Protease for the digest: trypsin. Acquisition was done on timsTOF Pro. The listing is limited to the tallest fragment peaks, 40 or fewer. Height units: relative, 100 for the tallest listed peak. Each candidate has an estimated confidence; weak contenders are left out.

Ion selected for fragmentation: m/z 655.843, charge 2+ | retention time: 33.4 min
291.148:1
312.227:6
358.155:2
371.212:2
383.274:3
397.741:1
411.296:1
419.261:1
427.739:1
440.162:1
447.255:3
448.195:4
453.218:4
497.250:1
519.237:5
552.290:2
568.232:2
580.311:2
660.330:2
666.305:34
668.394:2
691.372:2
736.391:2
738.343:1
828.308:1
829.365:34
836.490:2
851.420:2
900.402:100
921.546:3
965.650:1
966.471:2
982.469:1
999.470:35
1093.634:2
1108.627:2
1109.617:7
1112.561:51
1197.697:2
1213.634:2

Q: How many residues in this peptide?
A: The peptide is 12 residues long.

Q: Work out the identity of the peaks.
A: {"448.195": "y4", "519.237": "y5", "666.305": "y6", "829.365": "y7", "900.402": "y8", "999.470": "y9", "1112.561": "y10", "312.227": "b3", "411.296": "b4", "447.255": "internal LVAY"}

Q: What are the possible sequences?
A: VVLVAYFAADDK, probability 0.99

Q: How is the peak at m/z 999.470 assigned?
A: mz=999.470; ion=y9; description=the last 9 residues (VAYFAADDK), charge 1+